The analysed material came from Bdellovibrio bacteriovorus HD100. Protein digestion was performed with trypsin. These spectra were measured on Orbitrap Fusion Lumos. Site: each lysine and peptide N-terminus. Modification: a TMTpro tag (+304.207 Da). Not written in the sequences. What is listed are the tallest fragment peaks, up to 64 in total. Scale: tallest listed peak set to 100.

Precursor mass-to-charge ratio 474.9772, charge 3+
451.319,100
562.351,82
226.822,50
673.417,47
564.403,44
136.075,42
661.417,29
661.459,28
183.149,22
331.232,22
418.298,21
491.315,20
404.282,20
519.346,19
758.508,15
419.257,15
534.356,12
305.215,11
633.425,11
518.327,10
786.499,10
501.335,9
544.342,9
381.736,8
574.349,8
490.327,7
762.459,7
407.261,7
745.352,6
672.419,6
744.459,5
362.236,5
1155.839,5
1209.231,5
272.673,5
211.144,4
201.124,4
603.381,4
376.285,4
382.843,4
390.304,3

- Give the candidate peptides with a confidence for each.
  VSAVTPIK
Reliability: secure

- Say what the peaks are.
  183.149  int. PI-CO
201.124  int. VT
211.144  int. PI
305.215  whole tag
331.232  y3^2
376.285  a1
404.282  b1
451.319  y1
491.315  b2
534.356  a3
544.342  b3-H2O
562.351  b3
564.403  y2
633.425  a4
661.417  b4
661.459  y3
744.459  b5-H2O
762.459  b5

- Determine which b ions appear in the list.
  b1, b2, b3, b4 and b5.